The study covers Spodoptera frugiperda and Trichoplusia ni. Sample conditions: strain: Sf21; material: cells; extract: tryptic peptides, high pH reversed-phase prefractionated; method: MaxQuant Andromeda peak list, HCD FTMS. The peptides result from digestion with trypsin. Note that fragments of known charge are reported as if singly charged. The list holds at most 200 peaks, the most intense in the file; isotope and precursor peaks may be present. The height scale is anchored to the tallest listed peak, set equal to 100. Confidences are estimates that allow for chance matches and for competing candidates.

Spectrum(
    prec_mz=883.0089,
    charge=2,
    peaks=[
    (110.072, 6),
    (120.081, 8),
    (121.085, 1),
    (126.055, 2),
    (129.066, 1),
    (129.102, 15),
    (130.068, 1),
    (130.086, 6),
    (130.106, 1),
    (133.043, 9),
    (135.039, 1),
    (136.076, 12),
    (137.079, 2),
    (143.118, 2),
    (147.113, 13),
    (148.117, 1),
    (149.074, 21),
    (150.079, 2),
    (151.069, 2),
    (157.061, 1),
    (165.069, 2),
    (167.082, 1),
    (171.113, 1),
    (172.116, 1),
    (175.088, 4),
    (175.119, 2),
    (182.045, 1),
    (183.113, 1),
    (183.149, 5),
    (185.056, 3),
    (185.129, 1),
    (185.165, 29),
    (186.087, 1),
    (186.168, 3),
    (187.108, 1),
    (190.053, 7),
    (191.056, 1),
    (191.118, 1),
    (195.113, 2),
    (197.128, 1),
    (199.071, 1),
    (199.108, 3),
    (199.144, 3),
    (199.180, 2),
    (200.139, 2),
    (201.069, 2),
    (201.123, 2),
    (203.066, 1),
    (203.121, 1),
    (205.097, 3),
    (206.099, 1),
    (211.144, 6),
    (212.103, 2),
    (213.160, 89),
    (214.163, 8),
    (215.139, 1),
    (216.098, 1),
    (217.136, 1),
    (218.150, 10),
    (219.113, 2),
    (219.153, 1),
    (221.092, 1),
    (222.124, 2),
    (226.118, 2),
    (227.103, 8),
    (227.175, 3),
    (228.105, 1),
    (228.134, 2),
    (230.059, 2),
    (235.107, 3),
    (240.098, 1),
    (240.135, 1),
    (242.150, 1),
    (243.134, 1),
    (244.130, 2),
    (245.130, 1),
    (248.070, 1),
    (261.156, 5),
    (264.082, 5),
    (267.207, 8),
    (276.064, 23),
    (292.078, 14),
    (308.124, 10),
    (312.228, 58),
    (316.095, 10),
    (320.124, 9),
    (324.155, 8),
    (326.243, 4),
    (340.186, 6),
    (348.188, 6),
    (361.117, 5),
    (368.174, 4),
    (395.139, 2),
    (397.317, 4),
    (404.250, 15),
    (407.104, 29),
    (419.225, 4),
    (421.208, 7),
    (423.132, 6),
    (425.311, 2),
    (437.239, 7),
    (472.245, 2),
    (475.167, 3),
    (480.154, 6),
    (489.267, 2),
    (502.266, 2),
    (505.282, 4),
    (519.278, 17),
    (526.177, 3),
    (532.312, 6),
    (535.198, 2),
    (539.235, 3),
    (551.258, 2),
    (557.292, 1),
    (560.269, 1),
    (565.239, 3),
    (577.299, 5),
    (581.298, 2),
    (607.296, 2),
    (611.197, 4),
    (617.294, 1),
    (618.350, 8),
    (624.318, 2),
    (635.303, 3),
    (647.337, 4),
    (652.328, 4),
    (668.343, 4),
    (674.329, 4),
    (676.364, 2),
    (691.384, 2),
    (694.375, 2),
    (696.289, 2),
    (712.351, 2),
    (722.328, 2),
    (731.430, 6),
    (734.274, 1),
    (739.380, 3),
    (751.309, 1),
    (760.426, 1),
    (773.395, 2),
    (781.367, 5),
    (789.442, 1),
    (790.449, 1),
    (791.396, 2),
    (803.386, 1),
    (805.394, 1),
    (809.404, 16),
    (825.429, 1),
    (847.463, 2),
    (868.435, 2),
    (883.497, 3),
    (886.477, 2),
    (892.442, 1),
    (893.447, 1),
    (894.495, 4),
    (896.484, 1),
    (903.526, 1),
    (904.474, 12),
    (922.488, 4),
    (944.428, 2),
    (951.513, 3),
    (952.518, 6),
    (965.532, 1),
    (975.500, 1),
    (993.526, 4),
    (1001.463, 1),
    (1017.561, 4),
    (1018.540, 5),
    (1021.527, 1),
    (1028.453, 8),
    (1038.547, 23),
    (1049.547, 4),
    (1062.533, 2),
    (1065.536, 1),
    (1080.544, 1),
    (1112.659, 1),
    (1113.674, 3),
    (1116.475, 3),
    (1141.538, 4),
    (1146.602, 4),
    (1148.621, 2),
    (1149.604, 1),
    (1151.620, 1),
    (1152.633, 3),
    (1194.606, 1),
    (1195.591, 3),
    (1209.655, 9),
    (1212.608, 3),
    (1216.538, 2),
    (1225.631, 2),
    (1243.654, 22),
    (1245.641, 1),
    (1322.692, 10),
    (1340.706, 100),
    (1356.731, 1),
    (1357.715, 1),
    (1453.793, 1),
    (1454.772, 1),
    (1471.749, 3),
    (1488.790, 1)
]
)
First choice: LVVLPPEIGSLDLASNK - 0.99
PTMs: none
Molecular formula: C80H137N19O25
Theoretical neutral mass: 1764.0033 Da
Mass error: -0.0 ppm
Backbone bonds with an ion: 14 of 16
Matched peaks:
129.10 y1-H2O
130.09 y1-NH3
130.11 y1-H2O M+1
143.12 int. IG-CO
147.11 y1
148.12 y1 M+1
171.11 int. IG
183.11 int. SL-H2O
183.15 int. LP-CO
185.13 int. LA
185.17 a2
186.17 a2 M+1
195.11 int. PP
199.11 int. PE-CO
199.14 int. VV
201.12 int. SL
211.14 int. LP
213.16 b2
214.16 b2 M+1
215.14 int. EI-CO
227.10 int. PE
228.11 int. PE M+1
243.13 int. EI
244.13 y2-NH3
261.16 y2
312.23 b3
324.16 int. PPE
340.19 int. PEI
348.19 y3
397.32 a4
419.23 y4
425.31 b4
437.24 int. LPPE
532.31 y5
647.34 y6
760.43 y7
904.47 y9
1017.56 y10
1146.60 y11
1243.65 y12
1322.69 y13-H2O
1340.71 y13
1453.79 y14